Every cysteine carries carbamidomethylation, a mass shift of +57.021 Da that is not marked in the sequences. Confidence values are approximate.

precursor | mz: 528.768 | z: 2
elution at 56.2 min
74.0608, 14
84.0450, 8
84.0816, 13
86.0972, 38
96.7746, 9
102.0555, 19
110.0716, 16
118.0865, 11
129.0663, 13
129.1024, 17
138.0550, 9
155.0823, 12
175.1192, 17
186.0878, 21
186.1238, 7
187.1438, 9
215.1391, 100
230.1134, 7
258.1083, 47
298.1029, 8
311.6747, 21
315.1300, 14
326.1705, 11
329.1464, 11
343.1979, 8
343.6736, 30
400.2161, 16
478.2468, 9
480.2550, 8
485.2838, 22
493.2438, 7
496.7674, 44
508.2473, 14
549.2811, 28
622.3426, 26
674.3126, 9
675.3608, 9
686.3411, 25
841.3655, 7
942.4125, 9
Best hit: AGEIHAVM(ox)GR
Conf.: 99%
PTMs: oxidation on M8 | Elemental formula: C43H73N15O14S | Monoisotopic mass: 1055.5182 Da
Interpreted peaks:
- 175.1192: y1
- 478.2468: y4
- 549.2811: y5
- 686.3411: y6
- 343.6736: y6^2
- 400.2161: y7^2
- 493.2438: y9^2
- 129.0663: b2
- 258.1083: b3
- 508.2473: b5
- 485.2838: y5-CH4SO
- 622.3426: y6-CH4SO
- 311.6747: y6-CH4SO^2
- 230.1134: a3
- 480.2550: a5
- 496.7674: precursor-CH4SO^2
- 84.0450: imm(E-H2O)
- 86.0972: imm(L/I)
- 102.0555: imm(E)
- 110.0716: imm(H)

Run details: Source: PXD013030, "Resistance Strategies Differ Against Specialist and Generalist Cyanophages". Experimental condition: organism: Synechococcus; treatment: cyanophage infection. Peptides were produced with trypsin as the protease. These are HCD spectra acquired on Q Exactive.